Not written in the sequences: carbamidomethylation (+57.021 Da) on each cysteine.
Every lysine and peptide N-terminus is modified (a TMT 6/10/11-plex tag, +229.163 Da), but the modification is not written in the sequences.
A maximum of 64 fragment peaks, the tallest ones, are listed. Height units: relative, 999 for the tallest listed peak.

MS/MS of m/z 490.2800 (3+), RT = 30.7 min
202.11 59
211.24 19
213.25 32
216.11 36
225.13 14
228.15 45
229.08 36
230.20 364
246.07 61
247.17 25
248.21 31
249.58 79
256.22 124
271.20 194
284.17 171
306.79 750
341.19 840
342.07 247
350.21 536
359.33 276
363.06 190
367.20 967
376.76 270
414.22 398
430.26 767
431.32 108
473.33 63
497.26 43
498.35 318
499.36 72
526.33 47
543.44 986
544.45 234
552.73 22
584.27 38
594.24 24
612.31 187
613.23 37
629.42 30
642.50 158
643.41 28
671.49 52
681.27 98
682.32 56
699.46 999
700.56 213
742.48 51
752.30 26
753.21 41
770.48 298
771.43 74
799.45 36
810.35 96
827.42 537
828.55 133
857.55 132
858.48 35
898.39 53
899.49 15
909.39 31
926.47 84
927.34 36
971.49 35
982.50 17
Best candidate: HMNSAGVLAALR - very strong
PTMs: only the fixed ones | Theoretical neutral mass: 1467.8183 Da | Error: -0.1 ppm | Share of listed intensity explained: 72% | Order not shown by the fragments: S4-A5, A10-R12
What each peak is: 699.46: y7, 543.44: y5, 367.20: b1, 430.26: y4, 306.79: b3++, 827.42: b6, 350.21: y7++ or b4++, 414.22: b6++, 498.35: b2, 770.48: y8 or b5, 359.33: y3, 544.45: y5 isotope, 700.56: y7 isotope, 271.20: y2-NH3, 612.31: b3, 642.50: y6, 828.55: b6 isotope, 857.55: y9, 431.32: y4 isotope, 681.27: b4-H2O, 926.47: b7, 499.36: b2 isotope, 526.33: y5-NH3, 584.27: a3, 613.23: b3 isotope, 927.34: b7 isotope, 858.48: y9 isotope, 643.41: y6 isotope, 594.24: b3-H2O

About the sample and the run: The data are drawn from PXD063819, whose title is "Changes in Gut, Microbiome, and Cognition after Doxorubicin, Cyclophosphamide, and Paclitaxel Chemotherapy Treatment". Species of origin: Mus musculus. For digestion, trypsin was used. What were the spectra measured on? Orbitrap Eclipse. The fragment scans are low resolution (about ±0.5 m/z).